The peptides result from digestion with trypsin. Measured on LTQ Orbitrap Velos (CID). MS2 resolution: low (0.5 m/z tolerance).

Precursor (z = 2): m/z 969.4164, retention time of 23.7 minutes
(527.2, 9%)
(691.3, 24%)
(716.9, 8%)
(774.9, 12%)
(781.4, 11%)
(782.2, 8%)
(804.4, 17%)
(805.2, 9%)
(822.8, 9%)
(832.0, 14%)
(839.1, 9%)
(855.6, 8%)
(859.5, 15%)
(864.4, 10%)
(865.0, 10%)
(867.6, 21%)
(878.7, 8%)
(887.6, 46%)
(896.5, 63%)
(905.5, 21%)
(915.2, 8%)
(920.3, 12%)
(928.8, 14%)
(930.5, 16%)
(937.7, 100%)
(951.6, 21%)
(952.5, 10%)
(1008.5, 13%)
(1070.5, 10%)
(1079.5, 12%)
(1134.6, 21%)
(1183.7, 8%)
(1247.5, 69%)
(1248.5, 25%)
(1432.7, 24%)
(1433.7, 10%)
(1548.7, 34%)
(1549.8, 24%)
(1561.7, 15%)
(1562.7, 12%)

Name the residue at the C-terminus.
Glutamine [Q].

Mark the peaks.
691.3 (y6), 804.4 (y7 +I), 951.6 (y8 +M[Oxidation]), 1008.5 (y9 +G), 1079.5 (y10 +A), 1548.7 (y14), 774.9 (y14^2+), 839.1 (y16^2+ +GA), 867.6 (y17^2+ +G), 859.5 (b9), 930.5 (b10 +A), 1134.6 (b12 +GM[Oxidation]), 1247.5 (b13 +I), 1432.7 (b15 +GQ), 716.9 (b15^2+), 1561.7 (b16 +E), 781.4 (b16^2+), 832.0 (b17^2+ +T), 805.2 (y7 M+1), 952.5 (y8 M+1), 1248.5 (b13 M+1), 1549.8 (y14 M+1), 1562.7 (b16 M+1)

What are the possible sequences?
#1 M[Oxidation]GGGAPKEDAGM[Oxidation]IGQETEQ (0.99)